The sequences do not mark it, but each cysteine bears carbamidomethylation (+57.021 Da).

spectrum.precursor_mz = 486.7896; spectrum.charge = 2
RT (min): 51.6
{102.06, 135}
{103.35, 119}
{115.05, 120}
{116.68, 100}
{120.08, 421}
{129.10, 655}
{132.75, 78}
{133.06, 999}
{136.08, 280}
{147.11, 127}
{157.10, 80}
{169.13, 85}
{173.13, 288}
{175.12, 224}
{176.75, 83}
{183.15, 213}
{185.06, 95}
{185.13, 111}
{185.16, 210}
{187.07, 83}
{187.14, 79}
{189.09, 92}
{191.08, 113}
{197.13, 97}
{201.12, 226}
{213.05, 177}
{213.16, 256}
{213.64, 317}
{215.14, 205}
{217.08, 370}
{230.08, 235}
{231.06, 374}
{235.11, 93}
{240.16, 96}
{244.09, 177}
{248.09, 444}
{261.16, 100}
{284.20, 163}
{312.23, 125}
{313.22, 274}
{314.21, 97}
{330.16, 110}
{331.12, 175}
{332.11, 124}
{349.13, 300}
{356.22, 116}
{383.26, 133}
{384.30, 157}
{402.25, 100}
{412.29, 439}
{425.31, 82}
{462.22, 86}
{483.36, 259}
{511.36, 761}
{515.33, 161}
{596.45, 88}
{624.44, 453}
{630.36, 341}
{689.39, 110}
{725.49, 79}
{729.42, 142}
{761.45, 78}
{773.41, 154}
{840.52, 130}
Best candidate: KALVVITDN (99%)
Modifications: none | Elemental formula: C43H77N11O14 | Theoretical neutral mass: 971.5651 Da | Precursor error: -0.5 ppm | Matched intensity: 47% | Protein's organism: Stylophora pistillata | Cleavage: one end was not made by the enzyme
Assignments: y1 (133.06); b5 (511.36); b6 (624.44); y2 (248.09); b4 (412.29); y2-NH3 (231.06); y3 (349.13); b3 (313.22); a5 (483.36); y2-H2O (230.08); y3-H2O (331.12); int ALV (284.20); a4 (384.30); int ALVV (383.26); b8 (840.52); int LVV (312.23); y3-NH3 (332.11); y1-H2O (115.05); int ITD (330.16); int VIT (314.21); a6 (596.45); y4 (462.22); int LVVI (425.31); b7 (725.49)

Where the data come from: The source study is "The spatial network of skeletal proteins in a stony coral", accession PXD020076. The analysed material came from Stylophora pistillata. Protease for the digest: trypsin. Mass spectrometer: Q Exactive HF.